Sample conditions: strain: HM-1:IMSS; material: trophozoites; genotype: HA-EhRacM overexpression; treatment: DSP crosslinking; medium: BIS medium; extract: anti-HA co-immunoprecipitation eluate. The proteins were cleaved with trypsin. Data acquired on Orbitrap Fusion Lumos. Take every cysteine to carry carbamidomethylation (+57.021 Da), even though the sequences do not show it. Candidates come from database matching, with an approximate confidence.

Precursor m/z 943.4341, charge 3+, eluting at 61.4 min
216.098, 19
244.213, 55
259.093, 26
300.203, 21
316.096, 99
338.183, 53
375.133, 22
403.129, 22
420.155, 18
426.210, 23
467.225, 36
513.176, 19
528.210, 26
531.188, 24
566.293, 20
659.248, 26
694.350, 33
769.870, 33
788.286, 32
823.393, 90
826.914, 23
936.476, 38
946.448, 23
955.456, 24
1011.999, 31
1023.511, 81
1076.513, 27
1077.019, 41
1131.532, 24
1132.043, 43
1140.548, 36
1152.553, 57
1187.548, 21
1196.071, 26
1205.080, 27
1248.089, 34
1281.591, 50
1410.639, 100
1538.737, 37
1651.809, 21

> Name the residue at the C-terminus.
It is arginine (R).

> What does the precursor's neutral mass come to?
That works out to 2827.280 Da: (m/z − 1.00728) × 3.

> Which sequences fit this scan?
EGM[+15.9949]SQQEIEELKEEESIEQVEYR
Conf.: high
Could also be: none close

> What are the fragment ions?
y11: 1410.639
b3-H2O: 316.096
y6: 823.393
y8: 1023.511
y9: 1152.553
y2: 338.183
y10: 1281.591
y18-NH3++: 1132.043
y17++ isotope: 1077.019
y7: 936.476
y12: 1538.737
y3: 467.225
y18++: 1140.548
y20++: 1248.089
y5: 694.350
y12++: 769.870
b7-H2O: 788.286
y16++: 1011.999
y17++: 1076.513
y19-NH3++: 1196.071
int(EE): 259.093
b6-H2O: 659.248
y15++: 955.456
y18-H2O++: 1131.532
b5-H2O: 531.188
y15-H2O++: 946.448
b4-H2O: 403.129
y13: 1651.809
y4: 566.293
int(SQ): 216.098
int(GM[+15.9949]SQ): 420.155

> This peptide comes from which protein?
MIF4G domain-containing protein (EHI_063040, C4M8H1), residues 560 to 582; it is shared, with other genes numbering 1.